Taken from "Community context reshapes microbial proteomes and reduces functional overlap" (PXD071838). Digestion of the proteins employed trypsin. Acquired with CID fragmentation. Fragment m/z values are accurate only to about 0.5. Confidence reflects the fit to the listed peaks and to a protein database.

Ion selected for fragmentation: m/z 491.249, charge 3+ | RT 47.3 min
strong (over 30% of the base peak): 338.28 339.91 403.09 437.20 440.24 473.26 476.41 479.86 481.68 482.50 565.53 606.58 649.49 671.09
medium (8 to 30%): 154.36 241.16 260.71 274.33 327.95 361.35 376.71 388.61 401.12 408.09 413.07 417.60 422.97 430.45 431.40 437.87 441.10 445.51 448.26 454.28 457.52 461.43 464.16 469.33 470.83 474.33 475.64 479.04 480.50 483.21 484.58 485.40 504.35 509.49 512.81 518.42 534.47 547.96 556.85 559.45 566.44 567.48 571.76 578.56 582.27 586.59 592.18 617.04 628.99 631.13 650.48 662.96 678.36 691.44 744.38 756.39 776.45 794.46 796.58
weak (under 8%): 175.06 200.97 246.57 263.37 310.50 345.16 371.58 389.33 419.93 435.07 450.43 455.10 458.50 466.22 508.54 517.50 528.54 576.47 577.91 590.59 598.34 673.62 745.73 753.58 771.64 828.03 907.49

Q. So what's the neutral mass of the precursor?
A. A neutral mass of 1470.725 Da follows from (m/z − 1.00728) × 3.

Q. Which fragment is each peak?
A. 338.28 y2 | 339.91 y5^2 | 361.35 a3 | 389.33 b3 | 437.20 y3 | 454.28 b7^2 | 518.42 b4 or b8^2 | 565.53 y4 | 566.44 y4 13C | 606.58 y9^2 | 649.49 b10^2 | 671.09 y10^2 | 678.36 y5 | 794.46 b6 | 907.49 b7

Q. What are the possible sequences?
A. MEKEEFLQVYR
Certainty: very high
Runners-up: none close

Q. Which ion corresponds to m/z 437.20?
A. Assignment for m/z 437.20: y3, i.e. the last 3 residues (VYR), charge 1+.

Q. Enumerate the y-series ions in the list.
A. y2, y3, y4, y5, y9 and y10.

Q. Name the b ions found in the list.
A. b3, b6, b7 and b10.